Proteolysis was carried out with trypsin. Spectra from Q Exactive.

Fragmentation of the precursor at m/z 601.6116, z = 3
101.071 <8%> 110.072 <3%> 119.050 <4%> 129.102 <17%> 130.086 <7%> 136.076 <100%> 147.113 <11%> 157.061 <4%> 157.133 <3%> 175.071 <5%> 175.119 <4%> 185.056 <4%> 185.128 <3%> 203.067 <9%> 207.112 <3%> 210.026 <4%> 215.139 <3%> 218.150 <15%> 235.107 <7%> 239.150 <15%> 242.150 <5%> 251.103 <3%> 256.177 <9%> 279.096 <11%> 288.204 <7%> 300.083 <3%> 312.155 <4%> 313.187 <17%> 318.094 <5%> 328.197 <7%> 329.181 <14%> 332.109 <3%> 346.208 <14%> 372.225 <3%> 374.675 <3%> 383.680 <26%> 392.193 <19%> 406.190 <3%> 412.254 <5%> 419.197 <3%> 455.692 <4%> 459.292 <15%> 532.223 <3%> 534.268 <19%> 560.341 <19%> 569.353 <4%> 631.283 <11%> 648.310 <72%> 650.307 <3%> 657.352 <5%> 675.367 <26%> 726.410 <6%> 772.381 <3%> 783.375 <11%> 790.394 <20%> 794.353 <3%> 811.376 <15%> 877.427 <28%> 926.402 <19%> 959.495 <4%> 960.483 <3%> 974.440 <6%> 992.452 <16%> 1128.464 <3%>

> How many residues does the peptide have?
15 amino acid residues.

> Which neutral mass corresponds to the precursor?
In daltons, 1801.813, from (m/z − 1.00728) × 3.

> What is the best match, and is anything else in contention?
{"VRYDNYDSDDTLQAK": 0.99}

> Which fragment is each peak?
147.113  y1
218.150  y2
346.208  y3
459.292  y4
560.341  y5
675.367  y6
790.394  y7
877.427  y8
992.452  y9
256.177  b2
534.268  b4
648.310  b5
811.376  b6
406.190  b6++
926.402  b7
1128.464  b9
129.102  y1-H2O
130.086  y1-NH3
328.197  y3-H2O
329.181  y3-NH3
657.352  y6-H2O
772.381  y7-H2O
974.440  y9-H2O
239.150  b2-NH3
631.283  b5-NH3
794.353  b6-NH3
783.375  a6
175.071  internal DS-CO
185.056  internal DS-H2O
203.067  internal DS
215.139  internal TL
242.150  internal LQ
251.103  internal YD-CO
279.096  internal YD
300.083  internal DSD-H2O
313.187  internal LQA
318.094  internal DSD
332.109  internal DDT
101.071  imm Q
136.076  imm Y

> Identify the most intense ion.
Identity of m/z 136.076: imm Y - the immonium ion of tyrosine.

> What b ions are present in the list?
b2, b4, b5, b6, b7 and b9.